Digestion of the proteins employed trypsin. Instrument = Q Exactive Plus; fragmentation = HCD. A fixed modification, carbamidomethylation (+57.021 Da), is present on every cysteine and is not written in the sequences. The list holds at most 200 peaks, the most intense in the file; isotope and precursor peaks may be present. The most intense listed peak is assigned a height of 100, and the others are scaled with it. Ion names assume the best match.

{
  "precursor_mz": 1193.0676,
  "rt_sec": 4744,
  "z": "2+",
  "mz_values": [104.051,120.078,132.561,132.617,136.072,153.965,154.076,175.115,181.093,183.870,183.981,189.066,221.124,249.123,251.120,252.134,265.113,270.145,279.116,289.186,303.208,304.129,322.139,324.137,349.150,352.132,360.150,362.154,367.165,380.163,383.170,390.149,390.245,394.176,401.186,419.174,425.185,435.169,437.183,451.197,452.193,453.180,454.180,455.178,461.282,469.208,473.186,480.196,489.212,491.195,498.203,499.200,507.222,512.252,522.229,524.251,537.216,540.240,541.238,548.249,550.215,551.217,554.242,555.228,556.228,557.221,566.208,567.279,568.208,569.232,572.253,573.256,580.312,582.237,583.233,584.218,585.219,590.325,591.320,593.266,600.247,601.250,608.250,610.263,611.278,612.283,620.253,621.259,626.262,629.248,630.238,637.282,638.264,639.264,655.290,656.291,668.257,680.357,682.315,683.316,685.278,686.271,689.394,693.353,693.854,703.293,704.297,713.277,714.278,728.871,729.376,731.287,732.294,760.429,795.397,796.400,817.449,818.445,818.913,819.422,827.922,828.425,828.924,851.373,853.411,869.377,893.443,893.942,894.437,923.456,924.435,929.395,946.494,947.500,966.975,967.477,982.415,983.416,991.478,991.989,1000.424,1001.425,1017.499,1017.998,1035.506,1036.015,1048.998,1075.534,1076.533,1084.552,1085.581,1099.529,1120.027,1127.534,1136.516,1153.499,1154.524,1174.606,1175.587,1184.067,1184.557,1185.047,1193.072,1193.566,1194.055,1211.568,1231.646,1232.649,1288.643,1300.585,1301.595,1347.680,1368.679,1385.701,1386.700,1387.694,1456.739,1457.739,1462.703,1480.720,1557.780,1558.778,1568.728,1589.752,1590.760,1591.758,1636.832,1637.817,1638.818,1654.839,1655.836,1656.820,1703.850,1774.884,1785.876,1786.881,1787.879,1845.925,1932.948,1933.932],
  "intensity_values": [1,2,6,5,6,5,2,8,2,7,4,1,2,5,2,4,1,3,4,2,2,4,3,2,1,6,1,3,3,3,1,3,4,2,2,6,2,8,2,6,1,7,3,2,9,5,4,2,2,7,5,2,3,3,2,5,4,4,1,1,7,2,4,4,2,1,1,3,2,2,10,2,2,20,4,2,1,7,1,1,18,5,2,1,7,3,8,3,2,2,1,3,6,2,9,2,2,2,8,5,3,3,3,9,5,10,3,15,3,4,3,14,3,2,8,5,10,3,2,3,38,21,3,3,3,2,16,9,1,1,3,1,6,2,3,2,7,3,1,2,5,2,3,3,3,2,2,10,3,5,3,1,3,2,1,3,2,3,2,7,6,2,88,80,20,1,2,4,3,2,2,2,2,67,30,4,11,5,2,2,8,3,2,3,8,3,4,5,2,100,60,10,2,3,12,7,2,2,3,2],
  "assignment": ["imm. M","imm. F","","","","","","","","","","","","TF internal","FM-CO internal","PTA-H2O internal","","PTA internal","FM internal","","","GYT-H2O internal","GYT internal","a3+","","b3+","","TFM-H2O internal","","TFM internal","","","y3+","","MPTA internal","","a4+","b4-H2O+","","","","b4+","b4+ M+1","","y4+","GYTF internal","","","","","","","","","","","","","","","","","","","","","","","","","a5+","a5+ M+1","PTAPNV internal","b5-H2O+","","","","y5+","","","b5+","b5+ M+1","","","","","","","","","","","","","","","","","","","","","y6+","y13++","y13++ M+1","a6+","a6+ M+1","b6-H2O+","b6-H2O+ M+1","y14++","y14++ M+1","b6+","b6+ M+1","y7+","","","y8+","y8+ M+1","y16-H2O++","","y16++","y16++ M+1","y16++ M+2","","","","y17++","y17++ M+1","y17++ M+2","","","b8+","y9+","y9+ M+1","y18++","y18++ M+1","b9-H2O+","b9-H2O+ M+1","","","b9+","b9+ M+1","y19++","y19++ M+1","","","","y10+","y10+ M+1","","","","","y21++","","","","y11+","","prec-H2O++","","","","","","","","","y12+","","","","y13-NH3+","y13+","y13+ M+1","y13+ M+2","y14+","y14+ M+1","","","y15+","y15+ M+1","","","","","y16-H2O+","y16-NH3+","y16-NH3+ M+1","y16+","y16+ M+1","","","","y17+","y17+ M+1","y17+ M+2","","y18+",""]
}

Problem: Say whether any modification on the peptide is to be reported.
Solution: No, none.

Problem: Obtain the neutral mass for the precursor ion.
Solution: Using (m/z − 1.00728) × 2, the mass is 2384.121 Da.

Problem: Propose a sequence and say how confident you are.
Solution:
#1 MGYTFMPTAPNVEEGAVEASKR (99%)

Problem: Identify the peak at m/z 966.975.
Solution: Ion: y18++. m/z: 966.975. Corresponds to the last 18 residues (FMPTAPNVEEGAVEASKR), charge 2+.

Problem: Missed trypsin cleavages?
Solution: 1, C-terminal to K21.

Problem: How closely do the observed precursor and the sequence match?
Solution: +2.8 ppm, based on a calculated m/z of 1193.0643.